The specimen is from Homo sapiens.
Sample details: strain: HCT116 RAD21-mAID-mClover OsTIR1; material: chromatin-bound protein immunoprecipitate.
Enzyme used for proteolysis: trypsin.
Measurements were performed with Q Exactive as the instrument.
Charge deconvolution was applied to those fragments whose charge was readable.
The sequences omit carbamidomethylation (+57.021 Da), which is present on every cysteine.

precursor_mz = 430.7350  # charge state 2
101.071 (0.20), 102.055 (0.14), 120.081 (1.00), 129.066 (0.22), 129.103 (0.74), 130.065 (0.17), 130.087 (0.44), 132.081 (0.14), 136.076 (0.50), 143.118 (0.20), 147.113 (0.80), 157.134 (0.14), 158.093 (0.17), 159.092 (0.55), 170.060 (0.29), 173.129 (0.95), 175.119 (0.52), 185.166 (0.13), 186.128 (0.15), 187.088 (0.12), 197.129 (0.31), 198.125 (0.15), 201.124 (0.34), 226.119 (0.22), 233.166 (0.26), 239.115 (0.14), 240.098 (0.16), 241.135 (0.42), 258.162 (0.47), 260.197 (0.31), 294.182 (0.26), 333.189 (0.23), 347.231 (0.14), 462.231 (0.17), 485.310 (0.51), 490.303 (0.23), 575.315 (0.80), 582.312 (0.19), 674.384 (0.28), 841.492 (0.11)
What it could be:
1. WVLETGR (confidence 0.99)
PTMs: none
Calculated mass: 859.4552 Da
Precursor error: +0.3 ppm
Cleavages seen: 5 of 6
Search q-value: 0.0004
Protein's organism: Homo sapiens
Neutral mass: 859.455 Da
Residues the ladder does not order: T5-G6
Peaks accounted for: 575.315 y5, 159.092 imm(W), 175.119 y1, 258.162 a2, 674.384 y6, 333.189 y3, 158.093 y1-17, 462.231 y4, 102.055 imm(E)